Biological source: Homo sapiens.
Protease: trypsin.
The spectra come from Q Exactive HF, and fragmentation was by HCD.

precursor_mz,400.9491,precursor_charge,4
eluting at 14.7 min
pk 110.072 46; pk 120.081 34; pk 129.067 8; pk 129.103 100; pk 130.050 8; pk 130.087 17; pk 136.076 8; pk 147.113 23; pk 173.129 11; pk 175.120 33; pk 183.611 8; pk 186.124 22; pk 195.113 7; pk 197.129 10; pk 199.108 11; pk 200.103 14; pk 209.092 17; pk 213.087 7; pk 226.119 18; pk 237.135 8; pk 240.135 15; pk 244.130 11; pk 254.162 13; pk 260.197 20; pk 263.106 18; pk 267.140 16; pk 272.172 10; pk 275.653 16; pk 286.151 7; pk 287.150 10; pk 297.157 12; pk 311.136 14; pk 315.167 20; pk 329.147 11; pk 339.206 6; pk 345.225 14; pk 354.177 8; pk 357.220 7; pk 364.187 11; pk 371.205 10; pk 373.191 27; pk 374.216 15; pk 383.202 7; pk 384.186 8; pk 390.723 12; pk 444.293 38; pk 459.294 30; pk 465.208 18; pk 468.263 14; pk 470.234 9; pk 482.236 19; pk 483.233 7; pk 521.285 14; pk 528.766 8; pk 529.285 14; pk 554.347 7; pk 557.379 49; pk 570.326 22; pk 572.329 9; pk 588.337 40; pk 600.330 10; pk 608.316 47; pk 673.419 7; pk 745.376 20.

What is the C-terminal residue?
R, arginine.

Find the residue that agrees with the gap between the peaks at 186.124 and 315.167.
The gap equals 129.043 and corresponds to glutamate (E), which has a residue mass of 129.043.

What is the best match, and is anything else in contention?
GKEPDETVHSFAQR
Conf.: confident

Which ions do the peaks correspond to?
  608.316 y5
  110.072 immonium H
  120.081 immonium F
  175.120 y1
  373.191 y6 2+
  186.124 b2
  315.167 b3
  745.376 y6
  374.216 y3
  521.285 y4
  297.157 b3-H2O
  364.187 y6-H2O 2+
  528.766 y9-H2O 2+
  286.151 y2-NH3

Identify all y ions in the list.
y1, y3, y4, y5 and y6.

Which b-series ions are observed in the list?
b2 and b3.

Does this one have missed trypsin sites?
Cleavage did not occur after K2; the total is 1.